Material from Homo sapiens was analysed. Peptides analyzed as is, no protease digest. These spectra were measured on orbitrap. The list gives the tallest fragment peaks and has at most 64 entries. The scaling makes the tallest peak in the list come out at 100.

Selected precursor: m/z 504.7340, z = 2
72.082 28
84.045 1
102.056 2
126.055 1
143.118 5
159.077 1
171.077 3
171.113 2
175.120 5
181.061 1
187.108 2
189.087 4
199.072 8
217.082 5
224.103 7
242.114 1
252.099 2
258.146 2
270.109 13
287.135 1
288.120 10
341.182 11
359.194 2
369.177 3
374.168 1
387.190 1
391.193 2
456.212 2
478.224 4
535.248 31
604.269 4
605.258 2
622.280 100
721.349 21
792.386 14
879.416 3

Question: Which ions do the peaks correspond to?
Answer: 175.120 [y1] | 391.193 [y3] | 478.224 [y4] | 535.248 [y5] | 622.280 [y6] | 721.349 [y7] | 792.386 [y8] | 879.416 [y9] | 217.082 [b2] | 288.120 [b3] | 387.190 [b4] | 287.135 [y2-17] | 374.168 [y3-17] | 604.269 [y6-18] | 605.258 [y6-17] | 199.072 [b2-18] | 270.109 [b3-18] | 369.177 [b4-18] | 456.212 [b5-18] | 102.056 [a1] | 189.087 [a2] | 359.194 [a4] | 143.118 [int. AV-28] | 159.077 [int. SA] | 171.113 [int. AV] | 187.108 [int. VS] | 258.146 [int. SAV] | 72.082 [imm. V] | 84.045 [imm. E-18]

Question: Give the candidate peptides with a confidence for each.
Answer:
1) ESAVSGSSER - 99%

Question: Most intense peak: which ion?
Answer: The ion observed at m/z 622.280 is y6. It represents the last 6 residues (SGSSER), charge 1+.

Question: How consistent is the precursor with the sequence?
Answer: The theoretical m/z is 504.7333, which gives an error of +1.5 ppm.

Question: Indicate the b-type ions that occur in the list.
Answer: b2, b3 and b4.